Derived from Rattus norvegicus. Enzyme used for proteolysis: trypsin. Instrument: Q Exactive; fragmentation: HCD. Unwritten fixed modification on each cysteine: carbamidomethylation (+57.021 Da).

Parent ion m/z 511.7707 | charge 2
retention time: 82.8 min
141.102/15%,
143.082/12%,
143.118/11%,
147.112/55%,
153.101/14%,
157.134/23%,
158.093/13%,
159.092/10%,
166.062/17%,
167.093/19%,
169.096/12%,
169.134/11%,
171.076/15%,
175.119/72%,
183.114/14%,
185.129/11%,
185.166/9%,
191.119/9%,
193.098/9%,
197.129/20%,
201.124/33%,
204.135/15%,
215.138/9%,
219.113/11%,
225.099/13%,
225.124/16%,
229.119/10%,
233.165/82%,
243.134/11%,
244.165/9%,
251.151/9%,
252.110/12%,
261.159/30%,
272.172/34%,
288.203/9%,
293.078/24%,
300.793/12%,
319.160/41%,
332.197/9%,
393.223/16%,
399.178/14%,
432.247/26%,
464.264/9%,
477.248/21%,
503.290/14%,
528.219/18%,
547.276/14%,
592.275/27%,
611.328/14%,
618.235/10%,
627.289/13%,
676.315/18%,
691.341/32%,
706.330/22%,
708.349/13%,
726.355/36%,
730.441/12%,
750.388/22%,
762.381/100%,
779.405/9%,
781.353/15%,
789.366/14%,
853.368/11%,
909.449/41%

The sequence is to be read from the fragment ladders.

Given a precursor m/z of 511.7707 and a charge of 2+, the neutral mass equals 1021.527 Da.

y ladder (C-terminus first), start = water + proton (19.018):
y1 147.112: +128.094 = K
y(n) 477.248: +330.136 = a gap, left open
y(n) 592.275: +115.027 = D
y(n) 691.341: +99.066 = V
y(n) 762.381: +71.040 = A
y(n) 909.449: +147.068 = F
Interval from the last y ion to the full peptide (MH+): 113.09 = L/I

Take a proton (1.007) as the start and read the b series from the N-terminus:
b2 261.159: +260.152 = possibly F + L/I
b3 332.197: +71.038 = A

Putting the steps together: LFAVD[330.136]K. This is not a full sequence. I and L are not distinguished.

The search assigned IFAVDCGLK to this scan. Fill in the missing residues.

Gap 330.136 -> C(cam)GL (330.136)
Calculated mass 1021.527 Da; observed 1021.527 Da.

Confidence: confident
Labelled peaks:
mz,ion
147.11,y1
233.17,a2
261.16,b2
332.20,b3
477.25,y4
592.28,y5
691.34,y6
762.38,y7
909.45,y8